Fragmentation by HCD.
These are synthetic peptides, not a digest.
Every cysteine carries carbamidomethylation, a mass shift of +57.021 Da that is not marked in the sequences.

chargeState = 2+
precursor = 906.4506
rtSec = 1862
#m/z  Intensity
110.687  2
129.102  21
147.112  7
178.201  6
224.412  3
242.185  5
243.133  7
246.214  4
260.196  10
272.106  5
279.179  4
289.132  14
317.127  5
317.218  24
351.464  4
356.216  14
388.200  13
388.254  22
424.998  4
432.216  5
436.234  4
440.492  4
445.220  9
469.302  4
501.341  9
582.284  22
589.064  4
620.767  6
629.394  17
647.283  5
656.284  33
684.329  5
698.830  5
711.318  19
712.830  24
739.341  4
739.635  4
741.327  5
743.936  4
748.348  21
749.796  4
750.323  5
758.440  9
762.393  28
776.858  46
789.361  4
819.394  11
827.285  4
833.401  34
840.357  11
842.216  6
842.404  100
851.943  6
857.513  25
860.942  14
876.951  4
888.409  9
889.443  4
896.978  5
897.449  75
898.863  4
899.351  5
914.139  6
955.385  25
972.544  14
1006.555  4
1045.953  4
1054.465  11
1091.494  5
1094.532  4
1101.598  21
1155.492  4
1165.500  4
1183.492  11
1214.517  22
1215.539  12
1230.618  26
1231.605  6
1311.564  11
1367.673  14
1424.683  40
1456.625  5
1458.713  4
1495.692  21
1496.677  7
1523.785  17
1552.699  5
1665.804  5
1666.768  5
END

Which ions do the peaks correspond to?
y1 = 147.112 | y2 = 260.196 | y3 = 317.218 | y4 = 388.254 | y5 = 501.341 | y7 = 629.394 | y8 = 758.440 | y9 = 857.513 | y10 = 972.544 | y11 = 1101.598 | y12 = 1230.618 | y13 = 1367.673 | y14 = 1424.683 | y15 = 1523.785 | y15²⁺ = 762.393 | y16²⁺ = 842.404 | b2 = 289.132 | b3 = 388.200 | b4 = 445.220 | b5 = 582.284 | b6 = 711.318 | b7 = 840.357 | b8 = 955.385 | b9 = 1054.465 | b10 = 1183.492 | b11²⁺ = 620.767 | b12 = 1311.564 | b12²⁺ = 656.284 | b13²⁺ = 712.830 | b14 = 1495.692 | b14²⁺ = 748.348 | b15 = 1552.699 | b15²⁺ = 776.858 | b16 = 1665.804 | b16²⁺ = 833.401 | y1-H2O = 129.102 | y2-H2O = 242.185 | y16-NH3 = 1666.768 | b2-NH3 = 272.106 | b10-H2O = 1165.500 | b12-H2O²⁺ = 647.283 | b14-H2O²⁺ = 739.341 | prec-H2O²⁺ = 897.449 | internal-CVG = 317.127

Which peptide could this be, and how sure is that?
KCVGHEEDVEGALAGLK 0.99

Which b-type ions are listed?
b2, b3, b4, b5, b6, b7, b8, b9, b10, b11, b12, b13, b14, b15 and b16.